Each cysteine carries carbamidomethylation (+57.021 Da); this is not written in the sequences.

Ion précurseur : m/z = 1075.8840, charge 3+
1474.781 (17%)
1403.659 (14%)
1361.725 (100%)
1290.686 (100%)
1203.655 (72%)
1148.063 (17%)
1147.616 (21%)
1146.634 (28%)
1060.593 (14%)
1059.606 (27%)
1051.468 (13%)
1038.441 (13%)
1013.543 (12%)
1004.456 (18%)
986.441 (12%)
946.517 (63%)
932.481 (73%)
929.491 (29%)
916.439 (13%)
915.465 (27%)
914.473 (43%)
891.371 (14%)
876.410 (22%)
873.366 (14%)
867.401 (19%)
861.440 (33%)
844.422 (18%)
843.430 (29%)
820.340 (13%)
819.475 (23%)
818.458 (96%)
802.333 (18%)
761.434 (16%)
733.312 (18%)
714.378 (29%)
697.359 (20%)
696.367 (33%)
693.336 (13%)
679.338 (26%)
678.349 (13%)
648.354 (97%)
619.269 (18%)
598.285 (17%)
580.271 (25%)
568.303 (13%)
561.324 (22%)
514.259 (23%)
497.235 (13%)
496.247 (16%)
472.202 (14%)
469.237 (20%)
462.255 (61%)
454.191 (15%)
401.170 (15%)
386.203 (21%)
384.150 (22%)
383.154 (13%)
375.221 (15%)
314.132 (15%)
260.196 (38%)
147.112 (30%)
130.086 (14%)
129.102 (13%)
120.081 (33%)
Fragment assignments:
* 147.112 = y1
* 260.196 = y2
* 375.221 = y3
* 462.255 = y4
* 561.324 = y5
* 648.354 = y6
* 761.434 = y7
* 818.458 = y8
* 946.517 = y9
* 1059.606 = y10
* 1146.634 = y11
* 1203.655 = y12
* 1290.686 = y13
* 1361.725 = y14
* 514.259 = b6
* 714.378 = b8
* 861.440 = b9
* 932.481 = b10
* 129.102 = y1-H2O
* 130.086 = y1-NH3
* 929.491 = y9-NH3
* 384.150 = b5-NH3
* 496.247 = b6-H2O
* 497.235 = b6-NH3
* 598.285 = b7-NH3
* 696.367 = b8-H2O
* 843.430 = b9-H2O
* 844.422 = b9-NH3
* 914.473 = b10-H2O
* 314.132 = int. PTD
* 386.203 = int. NSLA
* 472.202 = int. PTDSA
* 619.269 = int. PTDSAF
* 120.081 = imm(F)
Proposed sequence: QTGGGITVFAPTDSAFNSLASGSIQGLSVSDLK, probability 99%
Precursor mass error: +3.1 ppm | Explained intensity: 72% | Backbone bonds with an ion: 18 of 32 | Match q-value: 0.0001 | Observed mass: 3224.630 Da | Order not fixed by the main ion series: Q1-I6, T7-V8, P11-L19

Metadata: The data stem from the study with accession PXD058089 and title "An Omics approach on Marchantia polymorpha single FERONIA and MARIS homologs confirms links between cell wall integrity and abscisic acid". Species sampled: Marchantia polymorpha. The sample: run type: fraction series; material: thallus with rhizoids; pooled conditions: Tak-1, Tak-2, Mpfer-1, Mpmri-1; extract: strong cation exchange fractionation; fraction: SCX fraction 7. Cleavage enzyme: trypsin. Fragmentation was carried out by HCD, with Q Exactive Plus as the instrument.